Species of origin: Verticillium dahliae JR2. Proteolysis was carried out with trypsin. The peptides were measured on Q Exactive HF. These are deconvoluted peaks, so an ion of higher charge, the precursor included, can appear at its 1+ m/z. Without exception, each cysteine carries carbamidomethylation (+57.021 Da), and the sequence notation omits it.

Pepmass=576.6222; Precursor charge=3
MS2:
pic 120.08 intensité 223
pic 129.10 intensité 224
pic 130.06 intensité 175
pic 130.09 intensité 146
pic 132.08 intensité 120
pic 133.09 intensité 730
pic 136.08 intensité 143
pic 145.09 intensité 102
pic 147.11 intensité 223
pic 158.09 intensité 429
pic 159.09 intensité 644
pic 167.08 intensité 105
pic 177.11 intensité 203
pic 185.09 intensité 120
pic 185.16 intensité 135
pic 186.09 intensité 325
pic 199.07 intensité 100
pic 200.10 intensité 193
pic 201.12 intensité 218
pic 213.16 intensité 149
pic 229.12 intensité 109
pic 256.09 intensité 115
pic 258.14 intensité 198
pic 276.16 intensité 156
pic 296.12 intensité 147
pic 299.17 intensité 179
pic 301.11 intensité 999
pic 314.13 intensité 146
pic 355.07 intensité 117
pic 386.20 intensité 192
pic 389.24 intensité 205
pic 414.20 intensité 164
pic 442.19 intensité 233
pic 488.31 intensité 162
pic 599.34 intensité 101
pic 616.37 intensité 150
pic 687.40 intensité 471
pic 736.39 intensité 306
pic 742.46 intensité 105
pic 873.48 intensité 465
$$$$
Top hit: VIVEYCDIPYVETK
Certainty: about even, 55%
Precursor neutral mass: 1726.845 Da
Ion assignments: y6 at 736.39, y1-H2O at 129.10, y1 at 147.11, b2 at 213.16, y1-NH3 at 130.09, imm(Y) at 136.08, a2 at 185.16